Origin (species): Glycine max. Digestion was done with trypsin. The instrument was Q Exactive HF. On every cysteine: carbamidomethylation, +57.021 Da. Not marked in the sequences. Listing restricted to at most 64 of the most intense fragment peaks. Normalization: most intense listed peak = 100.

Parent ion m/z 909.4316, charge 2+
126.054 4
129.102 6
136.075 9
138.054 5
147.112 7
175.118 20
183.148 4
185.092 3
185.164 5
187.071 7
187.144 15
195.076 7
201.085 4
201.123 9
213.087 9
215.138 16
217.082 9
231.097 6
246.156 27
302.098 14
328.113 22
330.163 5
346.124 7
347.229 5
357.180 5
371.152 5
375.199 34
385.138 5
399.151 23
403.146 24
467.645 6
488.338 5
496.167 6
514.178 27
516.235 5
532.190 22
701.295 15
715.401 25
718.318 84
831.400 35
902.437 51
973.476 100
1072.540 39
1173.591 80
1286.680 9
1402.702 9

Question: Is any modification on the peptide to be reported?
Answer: No, none to report.

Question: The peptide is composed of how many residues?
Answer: Its length is 17 residues.

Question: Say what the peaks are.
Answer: 175.118: y1, 246.156: y2, 375.199: y3, 718.318: y6, 831.400: y7, 902.437: y8, 973.476: y9, 1072.540: y10, 1173.591: y11, 1286.680: y12, 231.097: b2, 346.124: b3, 532.190: b5, 701.295: y6-NH3, 213.087: b2-H2O, 328.113: b3-H2O, 399.151: b4-H2O, 514.178: b5-H2O, 187.071: internal-DA, 187.144: internal-IT-CO, 201.085: internal-EA, 201.123: internal-TV, 215.138: internal-IT, 217.082: internal-TD, 302.098: internal-DAD, 330.163: internal-DIT, 403.146: internal-TDAD

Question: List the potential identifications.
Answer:
  ETDADITVAALPMDEAR [99%]